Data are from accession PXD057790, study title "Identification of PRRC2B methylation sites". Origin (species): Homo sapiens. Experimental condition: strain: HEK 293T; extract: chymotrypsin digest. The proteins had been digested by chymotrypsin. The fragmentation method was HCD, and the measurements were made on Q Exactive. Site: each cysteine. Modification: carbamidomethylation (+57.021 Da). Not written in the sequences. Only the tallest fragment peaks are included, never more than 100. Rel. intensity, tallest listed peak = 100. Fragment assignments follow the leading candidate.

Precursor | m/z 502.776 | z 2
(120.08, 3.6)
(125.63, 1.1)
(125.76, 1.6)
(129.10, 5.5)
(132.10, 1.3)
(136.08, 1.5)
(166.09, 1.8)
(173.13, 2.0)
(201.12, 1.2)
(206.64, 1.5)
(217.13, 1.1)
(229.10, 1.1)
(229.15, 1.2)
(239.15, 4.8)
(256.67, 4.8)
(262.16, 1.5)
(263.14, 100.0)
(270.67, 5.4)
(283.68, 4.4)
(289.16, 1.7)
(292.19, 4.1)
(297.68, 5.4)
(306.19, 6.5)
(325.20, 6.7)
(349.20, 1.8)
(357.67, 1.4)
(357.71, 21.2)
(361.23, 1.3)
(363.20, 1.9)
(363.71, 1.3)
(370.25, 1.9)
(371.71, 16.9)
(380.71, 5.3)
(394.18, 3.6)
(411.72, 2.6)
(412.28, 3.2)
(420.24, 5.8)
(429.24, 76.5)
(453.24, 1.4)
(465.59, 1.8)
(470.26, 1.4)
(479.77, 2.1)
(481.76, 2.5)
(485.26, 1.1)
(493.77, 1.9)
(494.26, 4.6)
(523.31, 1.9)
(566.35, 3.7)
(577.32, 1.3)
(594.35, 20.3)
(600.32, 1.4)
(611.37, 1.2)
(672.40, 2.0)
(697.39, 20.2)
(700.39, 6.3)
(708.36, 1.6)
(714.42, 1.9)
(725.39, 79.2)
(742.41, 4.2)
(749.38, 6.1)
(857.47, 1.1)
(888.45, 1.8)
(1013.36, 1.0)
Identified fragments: 166.09 -> y1 +F | 263.14 -> y2 +P | 394.18 -> y3 +M | 749.38 -> y6 +RQA | 453.24 -> y7^2 +R | 412.28 -> b3 +VRR | 270.67 -> b4^2 +Q | 611.37 -> b5 +A | 306.19 -> b5^2 | 742.41 -> b6 +M | 371.71 -> b6^2 | 420.24 -> b7^2 +P | 888.45 -> y7-17 | 239.15 -> b2-17 | 523.31 -> b4-17 | 262.16 -> b4-17^2 | 594.35 -> b5-17 | 297.68 -> b5-17^2 | 725.39 -> b6-17 | 363.20 -> b6-17^2 | 411.72 -> b7-17^2 | 714.42 -> a6 | 493.77 -> p-18^2 | 494.26 -> p-17^2 | 229.10 -> internal MP | 120.08 -> imm. F
Suggested sequence: VRRQAMPF
Certainty: almost certain, 99%
Modified residues: none; Molecular formula: C44H73N15O10S; Share of listed intensity explained: 59%; Peptide ends: one end was not made by the enzyme